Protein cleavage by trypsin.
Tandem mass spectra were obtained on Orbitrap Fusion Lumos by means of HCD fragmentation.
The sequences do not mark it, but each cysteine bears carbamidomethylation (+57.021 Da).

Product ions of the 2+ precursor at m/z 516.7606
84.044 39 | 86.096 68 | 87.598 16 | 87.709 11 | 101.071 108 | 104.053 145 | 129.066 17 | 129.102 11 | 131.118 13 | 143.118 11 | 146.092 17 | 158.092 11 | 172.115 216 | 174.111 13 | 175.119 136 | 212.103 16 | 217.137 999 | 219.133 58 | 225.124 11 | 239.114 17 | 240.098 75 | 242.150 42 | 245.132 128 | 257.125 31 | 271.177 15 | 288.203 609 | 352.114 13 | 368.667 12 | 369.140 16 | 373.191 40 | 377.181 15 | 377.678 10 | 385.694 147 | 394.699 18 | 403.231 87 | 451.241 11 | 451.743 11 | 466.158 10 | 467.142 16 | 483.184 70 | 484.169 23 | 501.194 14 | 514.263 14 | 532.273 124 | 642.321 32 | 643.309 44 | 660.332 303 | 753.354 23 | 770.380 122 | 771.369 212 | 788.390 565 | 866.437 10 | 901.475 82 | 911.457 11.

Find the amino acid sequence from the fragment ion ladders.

Precursor neutral mass is 1031.507 Da (m/z 516.7606, charge state 2+).

y ladder (C-terminus first), start = water + proton (19.018):
y1 175.119: +156.101 = R
y2 288.203: +113.084 = L/I
y3 403.231: +115.028 = D
y4 532.273: +129.042 = E
y5 660.332: +128.059 = Q
y6 788.390: +128.058 = Q
y7 901.475: +113.085 = L/I
Gap from the last y ion to MH+: 131.04 = M

Start at 1.007 (a proton) and follow the b series from the N-terminus:
b2 245.132: +244.125 = a gap that fits F + P, or L/I + M (order open)
b3 373.191: +128.059 = Q

MIQQEDIR matches; calculated mass 1031.507 Da. The mass differences alone cannot distinguish L from I.

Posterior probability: 0.99
Peak identities:
217.137 a2
288.203 y2
788.390 y6
660.332 y5
771.369 y6-NH3
385.694 y6-H2O++
104.053 imm M
175.119 y1
245.132 b2
532.273 y4
770.380 y6-H2O
101.071 imm Q
403.231 y3
901.475 y7
86.096 imm L/I
643.309 y5-NH3
242.150 internal IQ
373.191 b3
84.044 imm E-H2O
642.321 y5-H2O
257.125 internal QQ
394.699 y6++
271.177 y2-NH3
514.263 y4-H2O
501.194 internal QQED
158.092 y1-NH3
451.743 y7++ isotope
451.241 y7++